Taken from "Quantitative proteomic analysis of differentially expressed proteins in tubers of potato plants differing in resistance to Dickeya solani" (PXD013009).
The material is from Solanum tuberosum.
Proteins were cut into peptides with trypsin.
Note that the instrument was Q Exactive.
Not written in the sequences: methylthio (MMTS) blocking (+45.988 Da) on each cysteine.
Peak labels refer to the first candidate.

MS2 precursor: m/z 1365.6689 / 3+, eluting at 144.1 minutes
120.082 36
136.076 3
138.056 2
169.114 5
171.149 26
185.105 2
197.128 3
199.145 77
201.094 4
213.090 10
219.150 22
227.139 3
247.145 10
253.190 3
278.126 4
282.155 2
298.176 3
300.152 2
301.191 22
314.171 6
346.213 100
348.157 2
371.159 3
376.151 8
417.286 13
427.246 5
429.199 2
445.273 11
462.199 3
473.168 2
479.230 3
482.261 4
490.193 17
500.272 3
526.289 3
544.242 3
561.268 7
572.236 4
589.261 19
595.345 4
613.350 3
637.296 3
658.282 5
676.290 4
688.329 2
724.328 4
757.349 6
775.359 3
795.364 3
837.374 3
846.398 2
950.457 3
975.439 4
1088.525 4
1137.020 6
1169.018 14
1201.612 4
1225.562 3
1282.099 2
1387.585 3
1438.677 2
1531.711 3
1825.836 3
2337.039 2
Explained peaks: {"479.230": "y4", "637.296": "y6 +GT", "724.328": "y7 +S", "795.364": "y8 +A", "1387.585": "y14", "2337.039": "y23", "1169.018": "y23++", "1225.562": "y24++ +I", "1282.099": "y25++ +L", "1438.677": "y28++ +AEL", "1531.711": "y30++ +SV", "1825.836": "y35++", "199.145": "b2 +VV", "346.213": "b3 +F", "445.273": "b4 +V", "462.199": "y4-NH3", "975.439": "y19-NH3++", "1137.020": "y23-CH4SO++", "1201.612": "b11-H2O", "171.149": "a2", "417.286": "a4", "197.128": "internal VP", "219.150": "internal VF-CO", "247.145": "internal VF", "314.171": "internal AEL", "376.151": "internal PDY", "490.193": "internal PDYN", "589.261": "internal PDYNV", "676.290": "internal PDYNVS", "120.082": "imm. F", "136.076": "imm. Y"}
Proposed peptide: VVFVPDYNVSVAELLIPASDLSEHISTAGM(ox)EASGTSNMK
Estimated confidence: highly likely, 90%
Alternative assignments: none
PTMs: oxidation on M30; Elemental formula: C178H284N44O62S2; Mass error: -0.4 ppm; Matched intensity: 75%; Cleavages seen: 13 of 38; Measured neutral mass: 4093.985 Da; Order not fixed by the main ion series: P5-V9, S10-V11, A12-L14, P17-I25, S26-E31, G34-T35, S36-K39